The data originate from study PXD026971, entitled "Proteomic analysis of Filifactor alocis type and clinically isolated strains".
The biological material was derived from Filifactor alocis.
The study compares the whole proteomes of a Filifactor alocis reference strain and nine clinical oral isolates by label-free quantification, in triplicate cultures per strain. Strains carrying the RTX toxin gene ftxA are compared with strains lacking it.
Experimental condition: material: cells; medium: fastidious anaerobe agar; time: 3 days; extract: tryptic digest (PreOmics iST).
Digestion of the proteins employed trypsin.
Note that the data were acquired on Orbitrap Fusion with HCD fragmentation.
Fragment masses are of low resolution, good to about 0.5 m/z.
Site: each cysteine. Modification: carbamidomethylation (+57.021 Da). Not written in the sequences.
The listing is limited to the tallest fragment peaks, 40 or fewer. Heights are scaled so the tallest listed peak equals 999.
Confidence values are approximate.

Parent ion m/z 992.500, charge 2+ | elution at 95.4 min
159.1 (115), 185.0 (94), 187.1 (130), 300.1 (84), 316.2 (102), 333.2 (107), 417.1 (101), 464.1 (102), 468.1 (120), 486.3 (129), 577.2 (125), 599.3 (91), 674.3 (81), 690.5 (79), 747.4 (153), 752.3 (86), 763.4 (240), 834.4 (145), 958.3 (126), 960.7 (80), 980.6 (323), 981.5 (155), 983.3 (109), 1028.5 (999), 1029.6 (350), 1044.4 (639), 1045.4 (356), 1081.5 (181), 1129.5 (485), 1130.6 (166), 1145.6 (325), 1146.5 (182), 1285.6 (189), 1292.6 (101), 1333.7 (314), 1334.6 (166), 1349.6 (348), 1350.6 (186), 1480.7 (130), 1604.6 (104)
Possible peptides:
- SVETSMGFTPLAGLIM[Oxidation]GTR | likely
- SVETSM[Oxidation]GFTPLAGLIMGTR | unlikely
Too few site-determining ions to place the modification firmly.
Protein: Acetate kinase (ackA, D6GU68) | Position in protein: 223-241 | Observed mass: 1982.985 Da
Assignments for the leading candidate:
- a2, 159.1
- b2, 187.1
- b3 or y3-NH3, 316.2
- y3, 333.2
- b4, 417.1
- b5-H2O, 486.3
- b7-H2O, 674.3
- y7, 763.4
- y8, 834.4
- p-H2O 2+, 983.3
- y10, 1044.4
- y10 M+1, 1045.4
- y11, 1145.6
- y11 M+1, 1146.5
- y12, 1292.6
- y13, 1349.6
- y13 M+1, 1350.6
- y14, 1480.7